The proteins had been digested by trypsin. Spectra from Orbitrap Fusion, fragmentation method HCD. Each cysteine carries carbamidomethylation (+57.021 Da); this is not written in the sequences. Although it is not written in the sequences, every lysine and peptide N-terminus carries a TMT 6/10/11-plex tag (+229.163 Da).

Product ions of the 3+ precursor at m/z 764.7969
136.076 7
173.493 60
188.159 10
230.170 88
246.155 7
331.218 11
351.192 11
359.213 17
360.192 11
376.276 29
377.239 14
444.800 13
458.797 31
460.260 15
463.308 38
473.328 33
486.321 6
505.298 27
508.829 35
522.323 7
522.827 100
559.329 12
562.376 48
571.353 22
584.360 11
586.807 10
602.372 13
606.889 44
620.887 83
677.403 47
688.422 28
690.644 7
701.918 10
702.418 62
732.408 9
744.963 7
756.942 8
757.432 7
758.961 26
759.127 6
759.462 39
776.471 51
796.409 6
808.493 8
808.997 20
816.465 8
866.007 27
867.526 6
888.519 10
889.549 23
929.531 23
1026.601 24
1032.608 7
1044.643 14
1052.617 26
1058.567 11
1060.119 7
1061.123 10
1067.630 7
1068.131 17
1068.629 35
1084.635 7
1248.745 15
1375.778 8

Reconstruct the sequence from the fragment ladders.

Neutral mass 2291.369 Da (precursor m/z 764.7969, 3+).

Reading from the C-terminal end, the y series starts at water plus a proton (19.018):
y1 376.276: +357.258 = K(+229.16)
y2 463.308: +87.032 = S
y3 562.376: +99.068 = V
y4 677.403: +115.027 = D
y5 776.471: +99.068 = V
y6 889.549: +113.078 = L/I
y7 1052.617: +163.068 = Y
y9 1248.745: +196.128 = a mass that would fit P + V
What is left from the last y ion to MH+: 1043.63 = a stretch of undetermined residues

The b-ion series, read from the N-terminus, with a start of 1.007 (one proton):
b1 359.213: +358.206 = E with the terminal +229.16
b2 460.260: +101.047 = T
b3 559.329: +99.069 = V
b5 1044.643: +485.314 = a mass that would fit K(+229.16) + Q

What the steps support is ETV<485.314><196.128>YLVDVSK; they leave the rest open. L stands for leucine or isoleucine, which have the same mass.

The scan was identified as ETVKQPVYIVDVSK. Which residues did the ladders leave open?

485.314 = K(+229.16)Q (calculated 485.316)
196.128 = PV (calculated 196.121)
Calculated mass 2291.371 Da; observed 2291.369 Da.

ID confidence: confident
What each peak is: 376.276 -> y1, 463.308 -> y2, 562.376 -> y3, 677.403 -> y4, 776.471 -> y5, 889.549 -> y6, 1052.617 -> y7, 1248.745 -> y9, 867.526 -> y11++, 359.213 -> b1, 460.260 -> b2, 559.329 -> b3, 458.797 -> b4++, 1044.643 -> b5, 522.827 -> b5++, 571.353 -> b6++, 620.887 -> b7++, 702.418 -> b8++, 758.961 -> b9++, 808.493 -> b10++, 866.007 -> b11++, 331.218 -> a1, 759.127 -> parent-NH3+++, 360.192 -> internal PVY, 486.321 -> internal KQ, 136.076 -> immonium Y, 230.170 -> tag ion, 759.462 -> b9++ 13C